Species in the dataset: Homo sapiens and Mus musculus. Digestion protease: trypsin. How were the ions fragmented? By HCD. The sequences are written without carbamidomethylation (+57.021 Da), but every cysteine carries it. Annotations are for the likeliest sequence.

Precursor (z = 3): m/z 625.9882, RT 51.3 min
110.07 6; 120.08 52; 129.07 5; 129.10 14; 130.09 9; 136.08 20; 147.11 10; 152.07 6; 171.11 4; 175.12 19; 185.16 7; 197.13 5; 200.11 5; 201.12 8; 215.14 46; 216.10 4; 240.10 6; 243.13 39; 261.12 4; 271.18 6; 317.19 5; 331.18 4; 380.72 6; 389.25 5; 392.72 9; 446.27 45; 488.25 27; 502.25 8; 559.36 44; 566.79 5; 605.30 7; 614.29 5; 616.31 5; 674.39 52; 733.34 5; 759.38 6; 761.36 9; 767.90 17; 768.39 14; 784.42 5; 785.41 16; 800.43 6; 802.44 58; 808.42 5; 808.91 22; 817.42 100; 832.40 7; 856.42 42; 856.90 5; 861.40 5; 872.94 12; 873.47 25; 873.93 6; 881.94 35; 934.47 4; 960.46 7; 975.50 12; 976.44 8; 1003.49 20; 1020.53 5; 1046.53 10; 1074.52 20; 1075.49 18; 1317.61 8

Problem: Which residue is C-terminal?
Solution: Arginine, R.

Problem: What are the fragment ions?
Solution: y1 +R 175.12; y3 +TL 389.25; y4 +G 446.27; y5 +L 559.36; y6 +D 674.39; y7 +Q 802.44; y8 +A 873.47; y9 +F 1020.53; y13²⁺ 767.90; y14²⁺ +V 817.42; y15²⁺ +E 881.94; b2 +LE 243.13; b7 856.42; b8 +F 1003.49; b8²⁺ 502.25; b9 +A 1074.52; b11 +QD 1317.61; y2-NH3 271.18; y7-NH3 785.41; y7-H2O²⁺ 392.72; y11-H2O²⁺ 616.31; y13-NH3²⁺ 759.38; y14-H2O²⁺ 808.42; y14-NH3²⁺ 808.91; y15-H2O²⁺ 872.94; a2 215.14; a8 975.50; a9 1046.53; internal-LG 171.11; internal-AQ 200.11; imm. F 120.08

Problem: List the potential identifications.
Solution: LEVERDNFAQDLGTLR
Confidence: 0.99

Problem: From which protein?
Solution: Glial fibrillary acidic protein (Gfap, P03995, Mus musculus), residues 134 to 149.

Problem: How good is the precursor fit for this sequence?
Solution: The deviation from the calculated m/z of 625.9902 is -3.1 ppm.